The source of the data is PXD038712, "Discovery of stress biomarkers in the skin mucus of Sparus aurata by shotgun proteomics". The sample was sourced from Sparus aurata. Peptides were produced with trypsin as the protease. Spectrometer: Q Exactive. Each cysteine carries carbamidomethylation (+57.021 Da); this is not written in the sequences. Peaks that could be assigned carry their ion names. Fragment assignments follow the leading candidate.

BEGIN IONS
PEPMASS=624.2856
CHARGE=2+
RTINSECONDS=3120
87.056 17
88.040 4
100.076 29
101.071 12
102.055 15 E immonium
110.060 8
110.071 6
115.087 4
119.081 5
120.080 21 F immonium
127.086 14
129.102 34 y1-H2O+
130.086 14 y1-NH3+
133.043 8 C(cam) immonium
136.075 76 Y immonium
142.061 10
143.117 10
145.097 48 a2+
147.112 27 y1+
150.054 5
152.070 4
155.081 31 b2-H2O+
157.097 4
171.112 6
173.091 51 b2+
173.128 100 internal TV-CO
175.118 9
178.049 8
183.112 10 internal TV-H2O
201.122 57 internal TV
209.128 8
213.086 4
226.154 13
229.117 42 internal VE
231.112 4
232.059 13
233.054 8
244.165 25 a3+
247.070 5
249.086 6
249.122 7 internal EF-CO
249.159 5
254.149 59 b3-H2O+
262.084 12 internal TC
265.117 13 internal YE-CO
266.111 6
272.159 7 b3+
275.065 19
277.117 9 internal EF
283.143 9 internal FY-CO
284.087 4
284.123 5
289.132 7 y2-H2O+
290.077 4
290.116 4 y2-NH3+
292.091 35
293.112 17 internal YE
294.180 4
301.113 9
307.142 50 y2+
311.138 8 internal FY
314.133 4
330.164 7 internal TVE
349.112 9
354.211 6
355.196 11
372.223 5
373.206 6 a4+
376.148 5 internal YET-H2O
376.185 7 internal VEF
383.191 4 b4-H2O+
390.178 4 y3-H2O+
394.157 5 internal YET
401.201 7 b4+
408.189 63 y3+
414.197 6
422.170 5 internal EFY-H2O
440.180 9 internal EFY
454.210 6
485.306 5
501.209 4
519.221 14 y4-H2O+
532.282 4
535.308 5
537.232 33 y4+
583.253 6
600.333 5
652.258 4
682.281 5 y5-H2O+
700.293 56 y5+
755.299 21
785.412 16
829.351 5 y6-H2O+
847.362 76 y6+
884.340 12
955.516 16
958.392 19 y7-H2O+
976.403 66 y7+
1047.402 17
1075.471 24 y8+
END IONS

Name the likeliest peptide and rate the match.
ATVEFYETCK
Confidence: 0.99
Could also be: nothing close